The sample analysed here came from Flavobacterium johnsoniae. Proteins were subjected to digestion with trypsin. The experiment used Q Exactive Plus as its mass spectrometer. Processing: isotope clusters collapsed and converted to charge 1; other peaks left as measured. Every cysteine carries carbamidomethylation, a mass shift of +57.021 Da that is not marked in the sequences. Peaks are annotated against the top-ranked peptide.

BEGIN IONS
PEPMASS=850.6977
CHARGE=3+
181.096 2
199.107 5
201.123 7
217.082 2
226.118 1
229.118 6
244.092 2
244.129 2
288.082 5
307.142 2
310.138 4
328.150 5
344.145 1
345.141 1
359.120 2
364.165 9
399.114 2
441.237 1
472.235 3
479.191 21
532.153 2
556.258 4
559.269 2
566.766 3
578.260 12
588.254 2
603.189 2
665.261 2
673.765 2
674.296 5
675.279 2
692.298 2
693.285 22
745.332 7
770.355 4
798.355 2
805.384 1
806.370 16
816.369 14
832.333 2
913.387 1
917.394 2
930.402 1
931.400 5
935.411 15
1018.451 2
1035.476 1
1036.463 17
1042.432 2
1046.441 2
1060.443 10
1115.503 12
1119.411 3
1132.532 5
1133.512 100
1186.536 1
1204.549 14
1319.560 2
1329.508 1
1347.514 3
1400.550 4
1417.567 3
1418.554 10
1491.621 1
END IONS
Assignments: y10 1133.512, y6 693.285, y4 479.191, y9 1036.463, y7 806.370, y8 935.411, b8 816.369, y11 1204.549, y5 578.260, y10-H2O 1115.503, b10 1060.443, y3 364.165, a2 201.123, b7 745.332, b2 229.118, b6 674.296, internal-PTE 328.150, b9 931.400, internal-PT 199.107, internal-PTE-H2O 310.138, b14-NH3 1400.550, internal-PTEID 556.258, b4 472.235, b14 1417.567, y2 307.142, internal-PT-H2O 181.096, b8-H2O 798.355, b10-H2O 1042.432, b13++ 673.765, internal-N[Deamidated]EN 359.120, y8-H2O 917.394, y6-H2O 675.279, internal-EN 244.092, y9-H2O 1018.451, internal-DK 244.129, b13-NH3++ 665.261, b5 559.269, internal-PTEI 441.237, internal-SDAA 345.141, y11-H2O 1186.536, b3 344.145, b9-H2O 913.387, b13-NH3 1329.508
Interpretation: VEDKSDAAN[Deamidated]ENGDAPTEIDVN[Deamidated]GCK (55%); else VEDKSDAANEN[Deamidated]GDAPTEIDVN[Deamidated]GCK (40%)
Localization is not certain.
Protein: Conserved repeat domain protein (Fjoh_3952, A5FCV7)
Taxon: Flavobacterium johnsoniae